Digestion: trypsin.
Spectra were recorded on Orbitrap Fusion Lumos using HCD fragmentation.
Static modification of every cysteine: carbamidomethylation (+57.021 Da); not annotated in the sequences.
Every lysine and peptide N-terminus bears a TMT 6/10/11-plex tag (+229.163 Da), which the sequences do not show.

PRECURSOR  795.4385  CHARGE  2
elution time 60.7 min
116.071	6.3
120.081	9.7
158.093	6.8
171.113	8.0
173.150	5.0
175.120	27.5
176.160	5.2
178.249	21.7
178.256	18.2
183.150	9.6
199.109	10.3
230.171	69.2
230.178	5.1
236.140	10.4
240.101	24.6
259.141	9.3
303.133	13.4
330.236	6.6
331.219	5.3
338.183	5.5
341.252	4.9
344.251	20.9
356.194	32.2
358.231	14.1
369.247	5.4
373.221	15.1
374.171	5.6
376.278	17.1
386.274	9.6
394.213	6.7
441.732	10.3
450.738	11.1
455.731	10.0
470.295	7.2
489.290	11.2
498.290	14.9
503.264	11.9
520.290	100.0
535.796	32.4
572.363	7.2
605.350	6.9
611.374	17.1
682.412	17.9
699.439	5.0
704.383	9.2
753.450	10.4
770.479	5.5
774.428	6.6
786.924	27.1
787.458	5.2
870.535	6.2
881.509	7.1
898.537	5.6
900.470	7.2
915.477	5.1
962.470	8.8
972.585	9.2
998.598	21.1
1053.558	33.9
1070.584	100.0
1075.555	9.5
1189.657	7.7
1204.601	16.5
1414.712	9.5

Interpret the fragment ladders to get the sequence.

The precursor m/z of 795.4385 at charge 2+ translates to a neutral mass of 1588.862 Da.

y ions in order from the C-terminus, measured from water plus a proton (19.018):
y1 175.120: +156.102 = R
y3 373.221: +198.101 = possibly P + T (order not shown)
y4 520.290: +147.069 = F
y? 962.470: +442.180 = a stretch of undetermined residues
y? 1075.555: +113.085 = L/I
y? 1204.601: +129.046 = E
Between the last y ion and the whole peptide (MH+): 385.27 = R with the terminal +229.16

b ladder (N-terminus first), start = proton (1.007):
b1 386.274: +385.267 = R with the terminal +229.16
b? 699.439: +313.165 = a stretch of undetermined residues
b? 770.479: +71.040 = A
b? 898.537: +128.058 = Q
b? 1070.584: +172.047 = possibly D + G (order not shown)

b 699.439 plus y 962.470 differs from the neutral mass plus two protons by 71.03 = A

Combined: RELAAQ[172.047]F[198.101]R. These steps give only the mass of each gap. Read L as L or I.

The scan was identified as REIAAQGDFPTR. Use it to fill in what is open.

The gap of 172.047 is GD, calculated 172.048.
The gap of 198.101 is PT, calculated 198.100.
Calculated mass 1588.852 Da; observed 1588.862 Da.

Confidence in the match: 0.99
Assigned peaks: immonium F (120.081); y1-NH3 (158.093); internal PT-CO (171.113); y1 (175.120); internal PT (199.109); whole tag (230.171); y2-NH3 (259.141); y3-NH3 (356.194); y3 (373.221); b1 (386.274); b2-NH3 (498.290); y4-NH3 (503.264); y4 (520.290); b8++ (535.796); b3-NH3 (611.374); b4-NH3 (682.412); b4 (699.439); b5-NH3 (753.450); b5 (770.479); prec-NH3++ (786.924); a6 (870.535); b6-NH3 (881.509); b6 (898.537); y9 (962.470); b8-NH3 (1053.558); b8 (1070.584); y10 (1075.555); y11 (1204.601)